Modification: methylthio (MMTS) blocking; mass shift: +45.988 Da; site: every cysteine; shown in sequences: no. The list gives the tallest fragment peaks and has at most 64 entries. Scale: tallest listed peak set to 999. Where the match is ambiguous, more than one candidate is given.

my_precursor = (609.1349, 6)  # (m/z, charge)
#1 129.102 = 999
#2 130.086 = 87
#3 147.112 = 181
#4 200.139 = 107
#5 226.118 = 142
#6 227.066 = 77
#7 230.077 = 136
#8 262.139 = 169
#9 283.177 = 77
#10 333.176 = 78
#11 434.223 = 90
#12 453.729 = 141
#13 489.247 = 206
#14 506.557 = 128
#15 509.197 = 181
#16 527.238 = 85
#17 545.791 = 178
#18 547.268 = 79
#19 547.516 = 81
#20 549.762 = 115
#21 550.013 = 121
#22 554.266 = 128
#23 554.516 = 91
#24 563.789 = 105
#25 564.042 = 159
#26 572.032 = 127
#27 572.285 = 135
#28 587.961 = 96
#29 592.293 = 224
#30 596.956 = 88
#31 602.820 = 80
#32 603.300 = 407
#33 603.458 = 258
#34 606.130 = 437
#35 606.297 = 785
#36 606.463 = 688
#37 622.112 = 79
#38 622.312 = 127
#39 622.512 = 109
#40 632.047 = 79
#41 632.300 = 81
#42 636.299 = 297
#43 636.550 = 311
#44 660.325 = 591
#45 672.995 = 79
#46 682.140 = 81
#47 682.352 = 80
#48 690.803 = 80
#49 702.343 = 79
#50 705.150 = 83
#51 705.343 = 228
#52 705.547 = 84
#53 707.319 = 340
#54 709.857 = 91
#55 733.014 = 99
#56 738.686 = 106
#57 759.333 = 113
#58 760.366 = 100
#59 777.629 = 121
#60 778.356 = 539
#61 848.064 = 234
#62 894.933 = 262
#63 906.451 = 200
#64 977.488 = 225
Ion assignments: 129.102: y1-18 | 606.297: prec-17(6+) M+1 | 606.463: prec-17(6+) M+2 | 660.325: y13(2+) | 778.356: y8 | 606.130: prec-17(6+) | 603.300: y12(2+) | 707.319: y7 | 894.933: y18(2+) | 977.488: y10 | 592.293: y6 | 489.247: y10(2+) | 906.451: y9 | 147.112: y1 | 545.791: y11(2+) | 262.139: y2 | 453.729: y9(2+) | 230.077: ND internal | 759.333: b15-17(2+) | 200.139: AK internal | 709.857: y14(2+) | 434.223: y4 | 596.956: y18(3+) | 130.086: y1-17 | 690.803: b14-17(2+) | 333.176: y3 | 283.177: KPG internal | 227.066: b2-18
Suggested sequence: EDGNKPGKEDGNGVHVVKPGDTVNDIAKAN[Deamidated]GTTADK selected as M+1
Reliability: 45%
Close rivals: EDGNKPGKEDGN[Deamidated]GVHVVKPGDTVNDIAKAN[Deamidated]GTTADK, 35%; EDGN[Deamidated]KPGKEDGNGVHVVKPGDTVNDIAKAN[Deamidated]GTTADK, 5%
Measured neutral mass: 3648.766 Da (M+1 peak)

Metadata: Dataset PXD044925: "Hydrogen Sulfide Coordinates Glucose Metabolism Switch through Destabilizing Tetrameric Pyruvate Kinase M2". Organism(s): Homo sapiens. Sample details: strain: MDA-MB-231; material: cell lysate; treatment: sodium hydrosulfide (NaHS); dose: 100 nM for 30 min; extract: anti-PKM2 immunoprecipitation. Protease for the digest: trypsin. How were the ions fragmented? By HCD.